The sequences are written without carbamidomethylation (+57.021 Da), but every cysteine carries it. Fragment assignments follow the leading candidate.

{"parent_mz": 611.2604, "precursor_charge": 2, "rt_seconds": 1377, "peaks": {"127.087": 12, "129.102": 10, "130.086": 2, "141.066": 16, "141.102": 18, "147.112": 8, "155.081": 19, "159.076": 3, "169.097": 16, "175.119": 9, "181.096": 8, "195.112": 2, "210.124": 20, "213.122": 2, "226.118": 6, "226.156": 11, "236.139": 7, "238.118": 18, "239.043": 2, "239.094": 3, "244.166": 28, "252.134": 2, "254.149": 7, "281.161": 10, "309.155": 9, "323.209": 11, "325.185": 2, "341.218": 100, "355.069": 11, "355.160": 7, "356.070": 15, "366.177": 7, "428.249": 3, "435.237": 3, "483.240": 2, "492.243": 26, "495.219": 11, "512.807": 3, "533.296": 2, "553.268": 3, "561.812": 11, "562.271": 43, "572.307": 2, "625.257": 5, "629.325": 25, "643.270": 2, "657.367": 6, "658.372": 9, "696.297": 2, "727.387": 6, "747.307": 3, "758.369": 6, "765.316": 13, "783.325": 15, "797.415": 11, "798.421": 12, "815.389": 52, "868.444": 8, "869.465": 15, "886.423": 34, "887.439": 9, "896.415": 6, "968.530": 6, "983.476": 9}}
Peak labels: {"147.112": "y1", "244.166": "y2", "341.218": "y3", "428.249": "y4", "572.307": "y6", "629.325": "y7", "758.369": "y8", "815.389": "y9", "886.423": "y10", "983.476": "y11", "492.243": "y11++", "239.043": "b2", "129.102": "y1-H2O", "130.086": "y1-NH3", "226.156": "y2-H2O", "323.209": "y3-H2O", "483.240": "y11-H2O++", "141.066": "b2-H3PO4", "238.118": "b3-H3PO4", "309.155": "b4-H3PO4", "366.177": "b5-H3PO4", "495.219": "b6-H3PO4", "696.297": "b9-H3PO4", "783.325": "b10-H3PO4", "562.271": "p-H3PO4++", "141.102": "int(PA-CO)", "169.097": "int(PA)", "195.112": "int(PP)", "226.118": "int(PAG)", "355.160": "int(PAGE)"}
Best hit: GT[Phospho]PAGEGSGSPPK - 99%
Molecular formula: C47H77N14O22P | Calculated mass: 1220.5074 Da | Explained intensity: 66% | Bonds covered: 10 of 12 | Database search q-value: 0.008 | Protein match: Alpha-adducin (Add1, Q9QYC0) | Species: Mus musculus | Peptide ends: one end was not made by the enzyme

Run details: Species of origin: Mus musculus. Recorded for this sample: extract: phosphopeptides (titanium dioxide enrichment). Digestion protease: trypsin. MS/MS acquired on Q Exactive.